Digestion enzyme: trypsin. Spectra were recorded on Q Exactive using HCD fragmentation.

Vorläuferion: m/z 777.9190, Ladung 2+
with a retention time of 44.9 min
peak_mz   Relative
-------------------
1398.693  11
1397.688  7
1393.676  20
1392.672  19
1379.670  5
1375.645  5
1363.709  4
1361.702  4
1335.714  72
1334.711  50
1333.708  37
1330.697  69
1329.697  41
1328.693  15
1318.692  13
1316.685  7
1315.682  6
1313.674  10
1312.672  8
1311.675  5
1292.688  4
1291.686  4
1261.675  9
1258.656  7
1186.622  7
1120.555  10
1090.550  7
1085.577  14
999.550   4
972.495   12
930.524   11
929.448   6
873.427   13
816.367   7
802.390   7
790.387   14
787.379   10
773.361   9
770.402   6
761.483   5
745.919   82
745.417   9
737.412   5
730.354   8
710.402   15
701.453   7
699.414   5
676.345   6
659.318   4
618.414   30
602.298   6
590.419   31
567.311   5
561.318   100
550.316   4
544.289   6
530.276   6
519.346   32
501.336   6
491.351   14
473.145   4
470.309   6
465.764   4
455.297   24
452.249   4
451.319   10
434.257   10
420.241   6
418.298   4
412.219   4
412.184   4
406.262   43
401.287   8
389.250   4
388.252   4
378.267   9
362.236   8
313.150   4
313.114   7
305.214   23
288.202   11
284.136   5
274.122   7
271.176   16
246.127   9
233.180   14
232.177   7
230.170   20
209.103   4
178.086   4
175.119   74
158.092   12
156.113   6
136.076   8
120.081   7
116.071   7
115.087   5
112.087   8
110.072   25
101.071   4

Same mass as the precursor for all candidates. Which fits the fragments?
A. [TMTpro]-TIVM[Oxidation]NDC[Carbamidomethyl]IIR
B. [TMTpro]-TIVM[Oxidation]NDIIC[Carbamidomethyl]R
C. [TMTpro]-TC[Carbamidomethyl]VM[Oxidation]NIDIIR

A, which is [TMTpro]-TIVM[Oxidation]NDC[Carbamidomethyl]IIR. b and y ions with a match: 9 for A, 7 for B and 4 for C.

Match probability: 0.99
Matched peaks:
175.119	y1
288.202	y2
401.287	y3
561.318	y4
676.345	y5
790.387	y6
406.262	b1
519.346	b2
618.414	b3
158.092	y1-NH3
271.176	y2-NH3
544.289	y4-NH3
659.318	y5-NH3
773.361	y6-NH3
873.427	y7-CH4SO
972.495	y8-CH4SO
1085.577	y9-CH4SO
501.336	b2-H2O
701.453	b4-CH4SO
930.524	b6-CH4SO
1090.550	b7-CH4SO
378.267	a1
491.351	a2
590.419	a3
745.919	p-CH4SO^2+
112.087	imm(R-NH3)
305.214	whole tag